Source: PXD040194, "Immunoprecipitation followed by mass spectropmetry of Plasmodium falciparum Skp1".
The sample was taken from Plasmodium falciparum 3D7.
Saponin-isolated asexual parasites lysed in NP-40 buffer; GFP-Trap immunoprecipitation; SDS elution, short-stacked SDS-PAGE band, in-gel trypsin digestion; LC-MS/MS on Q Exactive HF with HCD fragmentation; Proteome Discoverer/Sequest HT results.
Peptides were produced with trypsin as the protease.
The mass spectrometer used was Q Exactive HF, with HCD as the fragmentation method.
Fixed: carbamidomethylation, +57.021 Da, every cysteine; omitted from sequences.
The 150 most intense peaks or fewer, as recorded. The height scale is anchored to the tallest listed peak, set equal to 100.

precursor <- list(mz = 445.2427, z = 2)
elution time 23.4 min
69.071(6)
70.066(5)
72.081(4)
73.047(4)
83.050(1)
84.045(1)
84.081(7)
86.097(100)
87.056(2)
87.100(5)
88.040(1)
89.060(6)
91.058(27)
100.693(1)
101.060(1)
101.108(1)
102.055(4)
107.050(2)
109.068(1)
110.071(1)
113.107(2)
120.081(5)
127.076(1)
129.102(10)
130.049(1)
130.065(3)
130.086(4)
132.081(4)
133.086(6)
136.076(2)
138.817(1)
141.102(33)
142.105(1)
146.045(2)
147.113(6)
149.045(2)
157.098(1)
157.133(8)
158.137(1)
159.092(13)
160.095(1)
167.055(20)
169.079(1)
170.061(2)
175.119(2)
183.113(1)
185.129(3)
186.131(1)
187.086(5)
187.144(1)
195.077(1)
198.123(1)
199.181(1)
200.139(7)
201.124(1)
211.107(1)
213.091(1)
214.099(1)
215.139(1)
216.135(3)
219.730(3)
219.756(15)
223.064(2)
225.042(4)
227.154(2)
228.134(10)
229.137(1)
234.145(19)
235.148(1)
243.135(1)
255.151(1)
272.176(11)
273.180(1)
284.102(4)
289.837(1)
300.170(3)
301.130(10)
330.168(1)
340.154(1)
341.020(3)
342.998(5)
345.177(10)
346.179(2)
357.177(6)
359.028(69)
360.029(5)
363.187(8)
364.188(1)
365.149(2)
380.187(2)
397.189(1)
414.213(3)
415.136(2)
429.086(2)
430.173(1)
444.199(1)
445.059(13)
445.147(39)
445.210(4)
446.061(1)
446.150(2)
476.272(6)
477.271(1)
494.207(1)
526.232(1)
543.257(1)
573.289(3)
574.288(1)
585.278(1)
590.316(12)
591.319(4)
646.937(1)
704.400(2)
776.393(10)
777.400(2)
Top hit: IWNLESK (confidence 0.99)
Modified residues: none | Elemental formula: C41H64N10O12 | Calculated mass: 888.4705 Da | Explained intensity: 41% | Bond coverage: 6 of 6 | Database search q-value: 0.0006 | Stretches of unproven order: none
Peak annotations: Imm-E-H2O 84.045, Imm-K-NH3 84.081, Imm-L/I 86.097, Imm-N 87.056, Imm-L/I isotope 87.100, Imm-K 101.108, Imm-E 102.055, y1-H2O 129.102, y1-NH3 130.086, y1 147.113, Imm-W 159.092, Imm-W isotope 160.095, y2-H2O 216.135, y2 234.145, y2 isotope 235.148, a2 272.176, a2 isotope 273.180, b2 300.170, internal LES 330.168, y3-H2O 345.177, y3-H2O isotope 346.179, internal NLE 357.177, y3 363.187, y3 isotope 364.188, y6-NH3 2+ 380.187, b3-NH3 397.189, b3 414.213, y4 476.272, y4 isotope 477.271, internal WNLE 543.257, y5-NH3 573.289, y5-NH3 isotope 574.288, y5 590.316, y5 isotope 591.319, y6 776.393, y6 isotope 777.400